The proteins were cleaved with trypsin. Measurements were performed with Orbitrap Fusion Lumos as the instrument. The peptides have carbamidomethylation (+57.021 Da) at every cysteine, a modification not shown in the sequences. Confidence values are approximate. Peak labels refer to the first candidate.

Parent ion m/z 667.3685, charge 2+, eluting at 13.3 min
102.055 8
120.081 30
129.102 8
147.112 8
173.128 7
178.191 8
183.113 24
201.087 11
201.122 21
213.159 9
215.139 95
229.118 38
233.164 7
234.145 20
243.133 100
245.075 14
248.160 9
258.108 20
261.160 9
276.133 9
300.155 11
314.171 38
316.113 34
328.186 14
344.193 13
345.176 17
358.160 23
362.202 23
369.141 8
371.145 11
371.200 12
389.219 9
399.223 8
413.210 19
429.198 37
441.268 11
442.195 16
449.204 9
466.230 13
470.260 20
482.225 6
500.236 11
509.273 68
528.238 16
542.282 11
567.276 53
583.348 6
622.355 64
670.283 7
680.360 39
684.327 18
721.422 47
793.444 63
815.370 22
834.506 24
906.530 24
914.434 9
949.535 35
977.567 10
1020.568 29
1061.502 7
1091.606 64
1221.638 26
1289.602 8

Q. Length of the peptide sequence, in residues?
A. The peptide has 12 residues.

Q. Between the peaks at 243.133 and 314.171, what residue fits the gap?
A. The difference is 71.038, which corresponds to alanine (A), residue mass 71.037.

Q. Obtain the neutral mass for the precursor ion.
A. The calculation (m/z − 1.00728) × 2 returns 1332.722 Da.

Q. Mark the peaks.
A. 147.112 (y1); 234.145 (y2); 362.202 (y3); 509.273 (y4); 622.355 (y5); 721.422 (y6); 834.506 (y7); 949.535 (y8); 1020.568 (y9); 1091.606 (y10); 243.133 (b2); 314.171 (b3); 500.236 (b5); 129.102 (y1-H2O); 344.193 (y3-H2O); 345.176 (y3-NH3); 482.225 (b5-H2O); 215.139 (a2); 201.087 (EA internal); 201.122 (DL-CO internal); 213.159 (LV internal); 229.118 (DL internal); 233.164 (IF-CO internal); 258.108 (AAD internal); 261.160 (IF internal); 276.133 (FQ internal); 300.155 (ADL internal); 328.186 (DLV internal); 389.219 (IFQ internal); 399.223 (ADLV internal); 441.268 (DLVI internal); 102.055 (immonium E); 120.081 (immonium F)

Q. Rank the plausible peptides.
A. LEAADLVIFQSK
ID confidence: 99%